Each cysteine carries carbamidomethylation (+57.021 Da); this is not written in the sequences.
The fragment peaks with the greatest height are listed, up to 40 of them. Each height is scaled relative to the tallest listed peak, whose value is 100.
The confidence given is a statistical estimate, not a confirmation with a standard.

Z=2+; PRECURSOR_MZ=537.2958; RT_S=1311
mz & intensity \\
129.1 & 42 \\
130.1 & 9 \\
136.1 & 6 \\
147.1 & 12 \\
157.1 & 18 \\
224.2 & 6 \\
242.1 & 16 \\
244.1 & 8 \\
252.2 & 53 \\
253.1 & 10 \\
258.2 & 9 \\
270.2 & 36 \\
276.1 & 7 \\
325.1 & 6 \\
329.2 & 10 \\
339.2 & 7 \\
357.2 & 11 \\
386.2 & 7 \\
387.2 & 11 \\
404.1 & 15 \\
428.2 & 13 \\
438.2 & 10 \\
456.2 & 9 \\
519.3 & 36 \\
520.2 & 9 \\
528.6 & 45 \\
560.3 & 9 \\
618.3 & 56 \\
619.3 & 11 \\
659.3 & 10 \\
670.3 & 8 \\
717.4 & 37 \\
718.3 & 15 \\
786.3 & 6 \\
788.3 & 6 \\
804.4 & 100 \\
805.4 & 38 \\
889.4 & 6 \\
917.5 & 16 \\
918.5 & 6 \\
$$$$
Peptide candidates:
1. [+27.9949]-KLSVVDQEK (confidence 0.80)
2. K[+27.9949]LSVVDQEK (confidence 0.05)
These differ only in where the modification sits.
Protein match: Beta-enolase (ENO3, P13929); Species: Homo sapiens; Observed mass: 1072.577 Da
Ions assigned (best match): 129.1 a1, 147.1 y1, 157.1 b1, 242.1 a2, 252.2 b2-H2O, 258.2 y2-H2O, 270.2 b2, 276.1 y2, 329.2 a3, 339.2 b3-H2O, 357.2 b3, 386.2 y3-H2O, 387.2 y3-NH3, 404.1 y3, 428.2 a4, 438.2 b4-H2O, 456.2 b4, 519.3 y4, 520.2 y4 isotope, 528.6 prec-H2O^2, 618.3 y5, 619.3 y5 isotope, 670.3 b6, 717.4 y6, 718.3 y6 isotope, 786.3 y7-H2O, 804.4 y7, 805.4 y7 isotope, 917.5 y8, 918.5 y8 isotope

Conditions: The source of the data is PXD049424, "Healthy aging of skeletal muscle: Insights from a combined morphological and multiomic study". The sample analysed here came from Homo sapiens. Sample details: material: skeletal muscle biopsy; clinical group: healthy (no neuromuscular disorder); extract: whole tissue protein lysate, tryptic digest. Proteins were subjected to digestion with trypsin. Spectra from Orbitrap Fusion Lumos, fragmentation method HCD. Fragment masses are of low resolution, good to about 0.5 m/z.